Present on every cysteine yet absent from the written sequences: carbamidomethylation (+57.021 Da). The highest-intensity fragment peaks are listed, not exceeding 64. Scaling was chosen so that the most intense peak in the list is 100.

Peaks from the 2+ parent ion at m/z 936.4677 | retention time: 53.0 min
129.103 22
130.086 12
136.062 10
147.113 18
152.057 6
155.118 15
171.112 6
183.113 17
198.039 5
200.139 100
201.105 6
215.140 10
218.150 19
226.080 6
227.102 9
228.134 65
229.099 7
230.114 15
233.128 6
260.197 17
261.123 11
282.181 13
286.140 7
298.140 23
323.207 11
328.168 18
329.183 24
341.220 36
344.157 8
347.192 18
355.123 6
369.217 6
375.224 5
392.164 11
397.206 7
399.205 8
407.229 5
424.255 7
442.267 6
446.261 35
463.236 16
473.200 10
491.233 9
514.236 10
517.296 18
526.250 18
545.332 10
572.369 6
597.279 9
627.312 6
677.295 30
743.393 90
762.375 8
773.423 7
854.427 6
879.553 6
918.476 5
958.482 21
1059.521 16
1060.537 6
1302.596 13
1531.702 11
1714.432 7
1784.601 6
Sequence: NLLTQNETSQPEAVEAK
How sure: very high
PTMs: none
Elemental formula: C78H130N22O31
Mass error: -3.4 ppm
Matched intensity: 67%
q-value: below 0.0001
Order taken from the database: N1-L2, N6-E7, S9-Q10, P11-E12
Fragment assignments: 147.113 y1 | 218.150 y2 | 347.192 y3 | 446.261 y4 | 517.296 y5 | 743.393 y7 | 958.482 y9 | 1059.521 y10 | 1302.596 y12 | 1531.702 y14 | 228.134 b2 | 341.220 b3 | 442.267 b4 | 129.103 y1-H2O | 130.086 y1-NH3 | 329.183 y3-H2O | 854.427 y8-NH3 | 323.207 b3-H2O | 424.255 b4-H2O | 200.139 a2 | 171.112 AV internal | 215.140 LT internal | 227.102 PE internal | 230.114 TQ internal | 298.140 PEA internal | 344.157 TQN internal | 397.206 PEAV internal | 473.200 TQNE internal | 526.250 PEAVE internal

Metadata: Species in the dataset: Candida albicans and Proteus mirabilis HI4320. Recorded for this sample: strain: HI4320; medium: KBM cell culture medium; treatment: none (unconditioned medium); time: 5 h. Peptides were generated by digestion with trypsin. The experiment used Q Exactive HF as its mass spectrometer.